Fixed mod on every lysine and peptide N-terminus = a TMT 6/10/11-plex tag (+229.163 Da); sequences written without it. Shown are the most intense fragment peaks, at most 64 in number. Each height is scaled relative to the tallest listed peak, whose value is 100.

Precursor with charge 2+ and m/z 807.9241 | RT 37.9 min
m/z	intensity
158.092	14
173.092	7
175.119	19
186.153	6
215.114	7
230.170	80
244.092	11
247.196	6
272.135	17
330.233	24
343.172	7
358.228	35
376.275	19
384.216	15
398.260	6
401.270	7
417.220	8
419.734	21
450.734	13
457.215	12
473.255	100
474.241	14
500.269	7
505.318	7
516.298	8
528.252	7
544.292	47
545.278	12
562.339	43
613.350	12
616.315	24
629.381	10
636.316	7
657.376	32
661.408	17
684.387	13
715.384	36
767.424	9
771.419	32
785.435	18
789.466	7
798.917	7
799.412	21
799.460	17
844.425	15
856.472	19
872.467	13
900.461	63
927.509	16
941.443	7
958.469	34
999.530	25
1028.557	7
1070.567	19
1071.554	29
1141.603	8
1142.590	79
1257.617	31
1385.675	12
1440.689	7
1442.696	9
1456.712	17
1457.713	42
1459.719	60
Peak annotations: 175.119 y1 | 417.220 y5 | 474.241 y6 | 545.278 y7 | 616.315 y8 | 715.384 y9 | 844.425 y10 | 958.469 y11 | 1071.554 y12 | 1142.590 y13 | 1257.617 y14 | 358.228 b1 | 473.255 b2 | 544.292 b3 | 657.376 b4 | 771.419 b5 | 900.461 b6 | 999.530 b7 | 1070.567 b8 | 1141.603 b9 | 158.092 y1-NH3 | 215.114 y2-NH3 | 272.135 y3-NH3 | 343.172 y4-NH3 | 457.215 y6-NH3 | 528.252 y7-NH3 | 941.443 y11-NH3 | 330.233 a1 | 516.298 a3 | 629.381 a4 | 872.467 a6 | 798.917 parent-H2O^2 | 799.412 parent-NH3^2 | 244.092 int. NE | 230.170 tag ion
Best candidate: QDALNEVAAGGAGGR
Confidence: 99%
Mods: only the fixed ones | Chemical formula: C63[13C]4H112N21[15N]O24 | Theoretical neutral mass: 1613.8324 Da | Error: +0.7 ppm | Share of listed intensity explained: 67% | Bond coverage: 11 of 14 | Taxon: Drosophila melanogaster | Order not fixed by the main ion series: G11-G14

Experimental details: The analysed material came from Drosophila melanogaster. Conditions of this sample: run type: fraction series; strain: w1118; material: thorax (skeletal muscle), male; mixed conditions: age 1 week and 8 weeks; fraction: 8. The peptides result from digestion with trypsin. Fragmentation: HCD; instrument: Orbitrap Fusion.